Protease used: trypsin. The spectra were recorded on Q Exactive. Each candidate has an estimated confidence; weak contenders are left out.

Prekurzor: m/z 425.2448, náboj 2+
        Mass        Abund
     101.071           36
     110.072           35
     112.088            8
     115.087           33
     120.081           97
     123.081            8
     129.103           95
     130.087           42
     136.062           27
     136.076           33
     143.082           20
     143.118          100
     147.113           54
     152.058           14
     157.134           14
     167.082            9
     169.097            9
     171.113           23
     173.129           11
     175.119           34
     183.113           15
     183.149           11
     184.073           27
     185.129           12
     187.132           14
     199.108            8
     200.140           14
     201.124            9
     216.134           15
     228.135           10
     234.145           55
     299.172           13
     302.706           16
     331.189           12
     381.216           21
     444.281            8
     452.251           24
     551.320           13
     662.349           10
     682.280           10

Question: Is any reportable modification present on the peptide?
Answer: The answer is no.

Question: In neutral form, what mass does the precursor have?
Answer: 848.475 Da, where the mass equals 2 times (m/z − 1.00728).

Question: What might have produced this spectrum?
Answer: GLQVAFSK 0.99

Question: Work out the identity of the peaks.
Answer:
  147.11 y(1)
  234.15 y(2)
  381.22 y(3)
  452.25 y(4)
  551.32 y(5)
  171.11 b(2)
  299.17 b(3)
  129.10 y(1)-H2O
  130.09 y(1)-NH3
  216.13 y(2)-H2O
  662.35 y(6)-NH3
  331.19 y(6)-H2O 2+
  143.12 a(2)
  200.14 int QV-CO
  228.14 int QV
  101.07 imm(Q)
  120.08 imm(F)